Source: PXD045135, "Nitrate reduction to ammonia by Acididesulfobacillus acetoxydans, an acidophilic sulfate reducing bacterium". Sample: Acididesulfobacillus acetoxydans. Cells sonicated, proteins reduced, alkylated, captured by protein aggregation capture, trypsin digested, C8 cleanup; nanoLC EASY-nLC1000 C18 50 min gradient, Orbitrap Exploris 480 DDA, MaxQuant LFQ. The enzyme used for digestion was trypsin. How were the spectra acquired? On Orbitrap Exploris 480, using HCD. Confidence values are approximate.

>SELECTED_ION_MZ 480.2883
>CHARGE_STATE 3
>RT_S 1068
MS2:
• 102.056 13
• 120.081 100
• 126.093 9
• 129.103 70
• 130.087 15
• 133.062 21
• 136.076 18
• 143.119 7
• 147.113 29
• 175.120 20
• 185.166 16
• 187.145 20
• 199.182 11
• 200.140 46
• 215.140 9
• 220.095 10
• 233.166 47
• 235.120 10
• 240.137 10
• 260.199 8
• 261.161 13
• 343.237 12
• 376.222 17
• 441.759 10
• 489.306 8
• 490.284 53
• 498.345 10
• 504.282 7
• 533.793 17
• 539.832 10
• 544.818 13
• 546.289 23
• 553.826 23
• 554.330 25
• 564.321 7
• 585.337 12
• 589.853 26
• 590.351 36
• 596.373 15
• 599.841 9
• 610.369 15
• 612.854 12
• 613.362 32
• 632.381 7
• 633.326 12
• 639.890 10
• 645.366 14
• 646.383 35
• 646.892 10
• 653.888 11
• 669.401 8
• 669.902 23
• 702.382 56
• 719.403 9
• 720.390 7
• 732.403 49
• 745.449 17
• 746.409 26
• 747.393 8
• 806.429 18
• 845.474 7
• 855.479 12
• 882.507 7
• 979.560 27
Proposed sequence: FLAKPHVGTDILK (confidence 99%)
Modified residues: none; Elemental formula: C68H111N17O17; Monoisotopic mass: 1437.8344 Da; Error: +6.0 ppm; Share of listed intensity explained: 41%; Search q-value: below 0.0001; Source protein: FAD dependent oxidoreductase (DEACI_1004, A0A8S0WWK6); Location: 197-209; Species: Acididesulfobacillus acetoxydans; Observed mass: 1437.843 Da; Order not fixed by the main ion series: F1-L2, G8-D10
Peaks accounted for: Imm-F 120.081, y1-H2O 129.103, y1-NH3 130.087, y1 147.113, y3(2+) 187.145, a2 233.166, y2 260.199, b2 261.161, y8(2+) 441.759, y9(2+) 490.284, b10(2+) 533.793, y10(2+) 554.330, y11(2+) 589.853, y6 646.383, y7 745.449, y8 882.507, y9 979.560
Likely also present: VKGAYLSETLSAAK [z=3] - y4 376.222, y5 489.306, y6 590.351, b6 632.381, y8 806.429